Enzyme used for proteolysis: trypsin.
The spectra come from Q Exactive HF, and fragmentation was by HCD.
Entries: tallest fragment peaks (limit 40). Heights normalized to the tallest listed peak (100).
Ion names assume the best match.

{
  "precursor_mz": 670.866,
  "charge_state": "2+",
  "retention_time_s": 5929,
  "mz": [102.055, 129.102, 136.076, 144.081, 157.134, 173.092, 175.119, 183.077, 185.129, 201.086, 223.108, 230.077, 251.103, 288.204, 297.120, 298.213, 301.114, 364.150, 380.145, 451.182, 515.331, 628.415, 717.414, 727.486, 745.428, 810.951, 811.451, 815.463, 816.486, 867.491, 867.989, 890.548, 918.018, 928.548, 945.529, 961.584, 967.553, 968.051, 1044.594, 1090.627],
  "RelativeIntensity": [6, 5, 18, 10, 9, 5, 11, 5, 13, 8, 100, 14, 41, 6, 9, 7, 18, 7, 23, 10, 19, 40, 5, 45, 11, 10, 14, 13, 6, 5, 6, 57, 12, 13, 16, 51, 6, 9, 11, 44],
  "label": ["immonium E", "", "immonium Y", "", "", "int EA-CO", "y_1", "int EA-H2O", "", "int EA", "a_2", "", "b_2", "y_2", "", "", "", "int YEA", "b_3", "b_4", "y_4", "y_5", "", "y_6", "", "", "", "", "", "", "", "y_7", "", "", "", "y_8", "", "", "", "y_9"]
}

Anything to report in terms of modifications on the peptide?
No modifications to list.

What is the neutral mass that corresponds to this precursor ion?
Applying (m/z − 1.00728) × 2 yields 1339.717 Da.

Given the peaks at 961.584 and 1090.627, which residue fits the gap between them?
The peaks are 129.043 apart, matching glutamate (E) with residue mass 129.043.

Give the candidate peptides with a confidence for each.
  SYEAYVLNIIR (prob. 99%)

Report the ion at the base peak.
The identity of the m/z 223.108 peak is a_2: the first 2 residues (SY), charge 1+, minus CO.